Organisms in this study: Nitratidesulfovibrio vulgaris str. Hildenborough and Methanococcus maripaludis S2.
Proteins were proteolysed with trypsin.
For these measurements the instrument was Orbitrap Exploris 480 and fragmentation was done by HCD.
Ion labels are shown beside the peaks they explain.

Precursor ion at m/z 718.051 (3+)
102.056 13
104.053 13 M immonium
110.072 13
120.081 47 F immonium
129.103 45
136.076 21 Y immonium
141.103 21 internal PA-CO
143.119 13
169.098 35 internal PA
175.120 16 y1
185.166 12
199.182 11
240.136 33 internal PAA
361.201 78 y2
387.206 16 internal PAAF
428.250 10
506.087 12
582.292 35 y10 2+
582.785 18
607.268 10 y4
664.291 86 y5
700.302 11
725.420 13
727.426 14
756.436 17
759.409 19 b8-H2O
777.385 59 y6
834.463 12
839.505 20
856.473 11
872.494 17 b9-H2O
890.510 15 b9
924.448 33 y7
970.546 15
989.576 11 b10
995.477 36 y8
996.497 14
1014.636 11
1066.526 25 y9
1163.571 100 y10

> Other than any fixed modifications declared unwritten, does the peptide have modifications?
No modification to report.

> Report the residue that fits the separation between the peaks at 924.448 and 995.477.
The separation is 71.029, consistent with alanine (A) at residue mass 71.037.

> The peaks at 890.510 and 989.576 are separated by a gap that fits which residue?
Difference 99.066, in line with valine (V) (residue mass 99.068).

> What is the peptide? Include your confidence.
1. YSVLSAVGLVPAAFLGMDWR | 99%

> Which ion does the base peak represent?
The peak at m/z 1163.571 comes from y10, that is, the last 10 residues (PAAFLGMDWR), charge 1+.